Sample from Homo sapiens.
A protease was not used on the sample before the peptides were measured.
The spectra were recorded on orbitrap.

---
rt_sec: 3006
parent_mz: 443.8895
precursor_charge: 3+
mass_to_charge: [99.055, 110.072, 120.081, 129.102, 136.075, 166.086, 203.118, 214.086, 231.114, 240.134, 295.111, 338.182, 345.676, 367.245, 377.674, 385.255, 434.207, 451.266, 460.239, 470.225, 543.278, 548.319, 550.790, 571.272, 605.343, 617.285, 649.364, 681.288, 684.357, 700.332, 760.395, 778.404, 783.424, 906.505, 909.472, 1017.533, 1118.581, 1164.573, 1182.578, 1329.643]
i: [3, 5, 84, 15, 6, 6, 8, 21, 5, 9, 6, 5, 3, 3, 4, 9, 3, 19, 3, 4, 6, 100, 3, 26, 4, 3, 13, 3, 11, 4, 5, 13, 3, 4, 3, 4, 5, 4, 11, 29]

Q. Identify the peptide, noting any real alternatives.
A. FM[+15.9949]EKETPLRY 99%

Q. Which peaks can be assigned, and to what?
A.
  338.18 y2+ +RY
  451.27 y3+ +L
  548.32 y4+ +P
  649.36 y5+ +T
  778.40 y6+ +E
  906.51 y7+ +K
  1182.58 y9+ +M[+15.9949]E
  295.11 b2+ +FM[+15.9949]
  681.29 b5+ +EKE
  760.40 y6-H2O+
  1017.53 y8-H2O+
  1118.58 y9-CH4SO+
  1164.57 y9-H2O+
  231.11 b2-CH4SO+
  1329.64 prec+
  367.25 int(PLR)
  120.08 imm(F)
  136.08 imm(Y)

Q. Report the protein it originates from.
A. Protein C-mannosyl-transferase DPY19L1 (DPY19L1, Q2PZI1), residues 397 to 406.

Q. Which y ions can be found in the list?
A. y2, y3, y4, y5, y6, y7 and y9.